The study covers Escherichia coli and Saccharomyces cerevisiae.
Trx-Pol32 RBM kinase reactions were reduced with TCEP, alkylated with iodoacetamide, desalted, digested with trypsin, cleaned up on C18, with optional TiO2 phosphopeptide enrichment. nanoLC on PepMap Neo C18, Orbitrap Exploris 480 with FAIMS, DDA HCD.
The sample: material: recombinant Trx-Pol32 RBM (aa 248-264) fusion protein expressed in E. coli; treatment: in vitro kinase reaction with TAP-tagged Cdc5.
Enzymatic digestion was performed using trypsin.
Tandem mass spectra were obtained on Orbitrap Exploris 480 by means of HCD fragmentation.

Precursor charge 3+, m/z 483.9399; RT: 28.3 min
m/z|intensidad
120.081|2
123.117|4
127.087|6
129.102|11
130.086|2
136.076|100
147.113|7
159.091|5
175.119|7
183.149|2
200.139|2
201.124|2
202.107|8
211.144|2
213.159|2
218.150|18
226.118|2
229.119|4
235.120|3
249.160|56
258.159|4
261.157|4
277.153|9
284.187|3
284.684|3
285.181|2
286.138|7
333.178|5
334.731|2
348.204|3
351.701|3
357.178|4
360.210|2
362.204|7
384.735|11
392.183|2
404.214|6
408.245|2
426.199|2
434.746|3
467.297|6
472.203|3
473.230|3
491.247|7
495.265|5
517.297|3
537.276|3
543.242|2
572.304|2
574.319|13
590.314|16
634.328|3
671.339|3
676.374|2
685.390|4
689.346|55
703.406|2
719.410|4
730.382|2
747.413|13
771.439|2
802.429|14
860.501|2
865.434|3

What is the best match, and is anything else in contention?
LPHLTNAIVETNK
Probability correct: 0.99

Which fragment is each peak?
{"147.113": "y1", "261.157": "y2", "362.204": "y3", "491.247": "y4", "590.314": "y5", "703.406": "y6", "495.265": "y9++", "211.144": "b2", "348.204": "b3", "676.374": "b6", "747.413": "b7", "860.501": "b8", "129.102": "y1-H2O", "130.086": "y1-NH3", "473.230": "y4-H2O", "572.304": "y5-H2O", "685.390": "y6-H2O", "730.382": "b7-NH3", "183.149": "a2"}